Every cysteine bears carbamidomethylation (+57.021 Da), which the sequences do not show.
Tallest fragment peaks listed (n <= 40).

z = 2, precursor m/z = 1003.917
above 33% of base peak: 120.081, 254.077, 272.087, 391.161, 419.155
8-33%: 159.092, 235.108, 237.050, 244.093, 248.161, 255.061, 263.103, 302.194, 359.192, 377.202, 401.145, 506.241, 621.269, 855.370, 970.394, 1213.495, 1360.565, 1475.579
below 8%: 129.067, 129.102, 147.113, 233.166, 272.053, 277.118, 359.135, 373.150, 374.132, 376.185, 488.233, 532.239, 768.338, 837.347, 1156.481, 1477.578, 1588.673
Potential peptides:
1) [Acetyl]-NDFIDFGWDSFDEETK: 80%
2) something else: 20%
Precursor neutral mass: 2005.819 Da
Interpreted peaks: 147.113 (y1) | 248.161 (y2) | 377.202 (y3) | 506.241 (y4) | 621.269 (y5) | 768.338 (y6) | 855.370 (y7) | 970.394 (y8) | 1156.481 (y9) | 1213.495 (y10) | 1360.565 (y11) | 1475.579 (y12) | 1588.673 (y13) | 272.087 (b2) | 419.155 (b3) | 532.239 (b4) | 129.102 (y1-18) | 359.192 (y3-18) | 488.233 (y4-18) | 254.077 (b2-18) | 255.061 (b2-17) | 401.145 (b3-18) | 129.067 (a1) | 244.093 (a2) | 391.161 (a3) | 235.108 (int SF) | 263.103 (int DF) | 359.135 (int GWD) | 376.185 (int DFI) | 120.081 (imm. F) | 159.092 (imm. W)

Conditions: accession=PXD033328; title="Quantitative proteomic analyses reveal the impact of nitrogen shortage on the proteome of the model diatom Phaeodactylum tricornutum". The sample was sourced from Phaeodactylum tricornutum. Sample details: strain: Pt1 CCMP2561; material: cells; time: 7 days. Digestion of the proteins employed trypsin. Peptides were fragmented with HCD and the spectra were recorded on Q Exactive HF.